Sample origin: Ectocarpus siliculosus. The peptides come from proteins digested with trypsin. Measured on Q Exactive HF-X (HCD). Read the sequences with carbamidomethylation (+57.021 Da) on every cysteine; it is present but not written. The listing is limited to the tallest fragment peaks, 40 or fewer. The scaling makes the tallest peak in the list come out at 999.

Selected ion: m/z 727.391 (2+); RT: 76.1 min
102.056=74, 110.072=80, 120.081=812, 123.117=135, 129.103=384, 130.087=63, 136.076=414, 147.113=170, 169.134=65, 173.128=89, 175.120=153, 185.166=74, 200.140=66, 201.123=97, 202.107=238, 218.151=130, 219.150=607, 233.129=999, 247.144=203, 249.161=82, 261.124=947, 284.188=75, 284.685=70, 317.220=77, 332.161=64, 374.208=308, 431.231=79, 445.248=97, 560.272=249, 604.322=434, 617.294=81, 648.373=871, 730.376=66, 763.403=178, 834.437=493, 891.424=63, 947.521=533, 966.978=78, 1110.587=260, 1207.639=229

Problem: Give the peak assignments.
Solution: [(147.11, "y1"), (218.15, "y2"), (317.22, "y3"), (648.37, "y6"), (763.40, "y7"), (834.44, "y8"), (947.52, "y9"), (1110.59, "y10"), (1207.64, "y11"), (604.32, "y11++"), (247.14, "b2"), (129.10, "y1-H2O"), (130.09, "y1-NH3"), (200.14, "y2-H2O"), (201.12, "y2-NH3"), (219.15, "a2"), (233.13, "int. PY-CO"), (261.12, "int. PY"), (332.16, "int. PSF"), (374.21, "int. PYL"), (431.23, "int. PSFV"), (445.25, "int. PYLA"), (560.27, "int. PYLAD"), (120.08, "imm F"), (136.08, "imm Y")]

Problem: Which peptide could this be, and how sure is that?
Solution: {"FVPYLADPSFVAK": "99%"}

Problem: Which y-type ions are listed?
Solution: y1, y2, y3, y6, y7, y8, y9, y10 and y11.

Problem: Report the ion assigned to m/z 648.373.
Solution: m/z 648.373 represents y6, namely the last 6 residues (PSFVAK), charge 1+.